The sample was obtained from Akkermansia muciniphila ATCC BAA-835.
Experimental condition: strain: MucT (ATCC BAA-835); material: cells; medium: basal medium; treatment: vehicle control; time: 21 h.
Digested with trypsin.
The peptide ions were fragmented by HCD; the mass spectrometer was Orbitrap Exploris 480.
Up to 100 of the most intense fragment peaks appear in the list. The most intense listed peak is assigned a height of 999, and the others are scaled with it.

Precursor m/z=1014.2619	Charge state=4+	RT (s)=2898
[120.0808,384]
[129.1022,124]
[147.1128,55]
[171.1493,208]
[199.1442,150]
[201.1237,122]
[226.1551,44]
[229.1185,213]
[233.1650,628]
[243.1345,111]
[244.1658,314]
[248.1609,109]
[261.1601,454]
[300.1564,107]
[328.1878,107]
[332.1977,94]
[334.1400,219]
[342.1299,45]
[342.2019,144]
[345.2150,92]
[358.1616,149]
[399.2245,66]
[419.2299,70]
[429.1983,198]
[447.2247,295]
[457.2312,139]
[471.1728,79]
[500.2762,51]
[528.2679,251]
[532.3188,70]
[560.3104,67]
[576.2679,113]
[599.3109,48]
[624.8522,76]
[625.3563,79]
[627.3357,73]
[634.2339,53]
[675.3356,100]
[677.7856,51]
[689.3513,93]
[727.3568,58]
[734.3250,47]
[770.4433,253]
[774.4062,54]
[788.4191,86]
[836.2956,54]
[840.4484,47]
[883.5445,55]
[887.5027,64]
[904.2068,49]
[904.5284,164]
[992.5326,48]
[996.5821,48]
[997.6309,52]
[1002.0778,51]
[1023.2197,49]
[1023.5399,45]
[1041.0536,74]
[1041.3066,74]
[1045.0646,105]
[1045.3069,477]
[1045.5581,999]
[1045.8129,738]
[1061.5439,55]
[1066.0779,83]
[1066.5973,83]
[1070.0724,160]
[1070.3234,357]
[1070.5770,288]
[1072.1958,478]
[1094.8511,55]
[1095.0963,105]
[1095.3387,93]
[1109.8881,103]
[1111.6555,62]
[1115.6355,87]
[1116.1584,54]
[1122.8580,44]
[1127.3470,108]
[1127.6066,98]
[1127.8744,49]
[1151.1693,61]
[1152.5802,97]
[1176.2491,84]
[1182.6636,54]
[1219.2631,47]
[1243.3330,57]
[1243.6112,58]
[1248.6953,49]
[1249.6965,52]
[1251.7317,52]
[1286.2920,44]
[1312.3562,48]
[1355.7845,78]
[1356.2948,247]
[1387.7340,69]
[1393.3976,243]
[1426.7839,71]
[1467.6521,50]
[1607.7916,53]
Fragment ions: 1072.1958 (y(29)(3+)), 120.0808 (imm. F), 528.2679 (b(5)), 171.1493 (a(2)), 199.1442 (b(2)), 129.1022 (y(1)-H2O), 248.1609 (y(2)), 328.1878 (b(3)), 1109.8881 (y(30)(3+)), 1152.5802 (y(31)(3+)), 1176.2491 (y(32)(3+)), 399.2245 (b(4)), 727.3568 (b(7)), 147.1128 (y(1)), 1607.7916 (y(29)(2+)), 599.3109 (b(6)), 1219.2631 (y(33)(3+)), 840.4484 (b(8))
Call: VVEAEAQIPMAMAEAFRNGNLGVLDYARYQNVVADTK - good
Elemental formula: C177H281N49O56S2
Calculated monoisotopic mass: 4053.0088 Da
Precursor mass error: +2.4 ppm
Bonds covered: 9 of 36
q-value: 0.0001
Taxon: Akkermansia muciniphila
Order not shown by the fragments: P9-D35